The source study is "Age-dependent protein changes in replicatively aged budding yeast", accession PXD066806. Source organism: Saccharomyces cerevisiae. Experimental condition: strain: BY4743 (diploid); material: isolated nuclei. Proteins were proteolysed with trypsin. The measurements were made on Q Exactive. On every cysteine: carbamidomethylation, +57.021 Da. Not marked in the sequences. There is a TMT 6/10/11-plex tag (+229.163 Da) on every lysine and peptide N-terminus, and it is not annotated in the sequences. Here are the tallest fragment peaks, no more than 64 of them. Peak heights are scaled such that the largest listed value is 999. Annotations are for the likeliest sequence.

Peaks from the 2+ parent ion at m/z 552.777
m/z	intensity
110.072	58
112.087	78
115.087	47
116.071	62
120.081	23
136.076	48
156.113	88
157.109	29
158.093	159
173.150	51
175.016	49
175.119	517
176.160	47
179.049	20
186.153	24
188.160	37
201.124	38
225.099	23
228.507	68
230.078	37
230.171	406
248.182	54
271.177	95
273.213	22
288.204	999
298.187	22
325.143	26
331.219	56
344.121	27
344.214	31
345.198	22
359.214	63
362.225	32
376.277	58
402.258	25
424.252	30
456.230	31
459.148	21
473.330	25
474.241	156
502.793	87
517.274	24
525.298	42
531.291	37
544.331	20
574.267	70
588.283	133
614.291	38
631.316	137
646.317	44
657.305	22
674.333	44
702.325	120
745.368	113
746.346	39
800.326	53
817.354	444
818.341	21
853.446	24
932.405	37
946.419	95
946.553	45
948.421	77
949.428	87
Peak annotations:
  175.119 y1 +R
  288.204 y2 +L
  517.274 y4 +ND
  631.316 y5 +N
  746.346 y6 +D
  359.214 b1 +E
  474.241 b2 +D
  588.283 b3 +N
  702.325 b4 +N
  817.354 b5 +D
  157.109 y1-18
  158.093 y1-17
  271.177 y2-17
  614.291 y5-17
  456.230 b2-18
  800.326 b5-17
  331.219 a1
  674.333 a4
  230.078 internal-DN
  344.121 internal-DNN
  459.148 internal-DNND
  112.087 R-17 immonium
  230.171 whole tag
Candidates, best first:
1. EDNNDLR - 0.99
Molecular formula: C41[13C]4H74N13[15N]O18 | Backbone bonds with an ion: 6 of 6 | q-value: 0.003 | Taxon: Saccharomyces cerevisiae | Neutral mass: 1103.539 Da | Stretches of unproven order: none